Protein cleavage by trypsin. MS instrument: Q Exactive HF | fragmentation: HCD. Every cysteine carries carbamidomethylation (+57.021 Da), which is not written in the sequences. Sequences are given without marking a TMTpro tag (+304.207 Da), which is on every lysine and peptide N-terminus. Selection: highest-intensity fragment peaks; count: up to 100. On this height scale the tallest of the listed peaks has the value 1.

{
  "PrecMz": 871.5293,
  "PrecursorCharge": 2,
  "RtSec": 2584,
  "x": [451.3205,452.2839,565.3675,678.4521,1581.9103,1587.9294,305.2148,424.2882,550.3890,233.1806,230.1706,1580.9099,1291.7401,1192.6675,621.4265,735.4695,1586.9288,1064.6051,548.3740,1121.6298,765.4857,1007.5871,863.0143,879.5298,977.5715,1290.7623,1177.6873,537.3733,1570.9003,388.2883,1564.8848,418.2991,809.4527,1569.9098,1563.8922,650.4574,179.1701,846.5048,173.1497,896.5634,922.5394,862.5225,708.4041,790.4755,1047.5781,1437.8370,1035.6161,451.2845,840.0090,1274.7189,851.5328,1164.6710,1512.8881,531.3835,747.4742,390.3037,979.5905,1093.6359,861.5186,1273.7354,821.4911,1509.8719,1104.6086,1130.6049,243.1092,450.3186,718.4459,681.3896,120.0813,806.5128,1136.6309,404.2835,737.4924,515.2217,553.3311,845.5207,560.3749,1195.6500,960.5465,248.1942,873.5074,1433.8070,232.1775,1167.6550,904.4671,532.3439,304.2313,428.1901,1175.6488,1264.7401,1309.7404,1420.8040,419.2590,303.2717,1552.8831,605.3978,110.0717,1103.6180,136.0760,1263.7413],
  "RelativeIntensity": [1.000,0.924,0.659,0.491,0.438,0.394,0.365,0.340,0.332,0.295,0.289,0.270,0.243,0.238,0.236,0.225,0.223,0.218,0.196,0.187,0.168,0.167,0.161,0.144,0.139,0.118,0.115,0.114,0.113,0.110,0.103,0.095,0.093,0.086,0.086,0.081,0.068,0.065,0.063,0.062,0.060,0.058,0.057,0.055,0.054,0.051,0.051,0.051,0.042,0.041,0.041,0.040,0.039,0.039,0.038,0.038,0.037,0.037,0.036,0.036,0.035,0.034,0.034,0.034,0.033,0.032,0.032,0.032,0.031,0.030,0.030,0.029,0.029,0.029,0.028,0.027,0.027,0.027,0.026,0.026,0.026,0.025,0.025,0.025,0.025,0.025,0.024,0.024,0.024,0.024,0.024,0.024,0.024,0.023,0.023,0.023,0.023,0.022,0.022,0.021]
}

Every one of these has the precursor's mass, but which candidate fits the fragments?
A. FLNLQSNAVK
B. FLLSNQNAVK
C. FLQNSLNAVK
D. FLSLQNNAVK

Option B.

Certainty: 99%
What each peak is: y1 451.3205, y2 550.3890, y3 621.4265, y4 735.4695, y6 977.5715, y7 1064.6051, y8 1177.6873, y9 1290.7623, b1 452.2839, b2 565.3675, b3 678.4521, b4 765.4857, b5 879.5298, b6 1007.5871, b7 1121.6298, b8 1192.6675, b9 1291.7401, y4-NH3 718.4459, y5-NH3 846.5048, y6-NH3 960.5465, y7-NH3 1047.5781, b4-H2O 747.4742, b5-H2O 861.5186, b7-H2O 1103.6180, b7-NH3 1104.6086, b8-NH3 1175.6488, b9-H2O 1273.7354, b9-NH3 1274.7189, a1 424.2882, a2 537.3733, a3 650.4574, a4 737.4924, a5 851.5328, a6 979.5905, a7 1093.6359, a8 1164.6710, a9 1263.7413, prec-H2O 2+ 862.5225, prec-NH3 2+ 863.0143, int NQ 243.1092, int NQNA 428.1901, immonium F 120.0813, intact tag 305.2148, a9 13C 1264.7401